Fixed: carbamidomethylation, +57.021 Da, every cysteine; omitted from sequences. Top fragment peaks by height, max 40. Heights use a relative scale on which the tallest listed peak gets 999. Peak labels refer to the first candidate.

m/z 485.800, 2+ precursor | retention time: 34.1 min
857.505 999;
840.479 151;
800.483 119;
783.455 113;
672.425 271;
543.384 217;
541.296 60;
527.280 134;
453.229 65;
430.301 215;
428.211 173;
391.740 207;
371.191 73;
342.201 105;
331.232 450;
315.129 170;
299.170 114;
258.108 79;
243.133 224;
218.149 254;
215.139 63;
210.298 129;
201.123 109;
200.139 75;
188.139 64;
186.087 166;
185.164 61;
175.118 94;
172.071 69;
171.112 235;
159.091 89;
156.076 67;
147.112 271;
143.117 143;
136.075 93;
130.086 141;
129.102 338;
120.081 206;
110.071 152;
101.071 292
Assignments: 101.07 -> imm. Q; 129.10 -> y1-H2O; 130.09 -> y1-NH3; 143.12 -> a2; 147.11 -> y1; 171.11 -> b2; 186.09 -> int(GQ); 200.14 -> y2-H2O; 201.12 -> y2-NH3; 215.14 -> int(EL-CO); 218.15 -> y2; 243.13 -> int(EL); 258.11 -> int(QE); 299.17 -> b3; 315.13 -> int(GQE); 331.23 -> y3; 342.20 -> int(ELV); 371.19 -> int(QEL); 391.74 -> y7-H2O^2+; 428.21 -> b4; 430.30 -> y4; 541.30 -> b5; 543.38 -> y5; 672.43 -> y6; 783.46 -> y7-NH3; 800.48 -> y7; 840.48 -> y8-NH3; 857.51 -> y8
Leading candidate: IGQELVLAK [very high, 99%]
Mods: none
Elemental formula: C44H79N11O13
Intensity explained: 83%
Bond coverage: 8 of 8
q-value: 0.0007
Residues whose order the peaks leave open: none

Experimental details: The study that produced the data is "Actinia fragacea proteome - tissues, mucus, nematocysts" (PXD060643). Species: Actinia fragacea. Conditions of this sample: extract: SDT buffer protein extract, trypsin digest. Cleaved with trypsin. Run on Q Exactive HF, fragmented with HCD.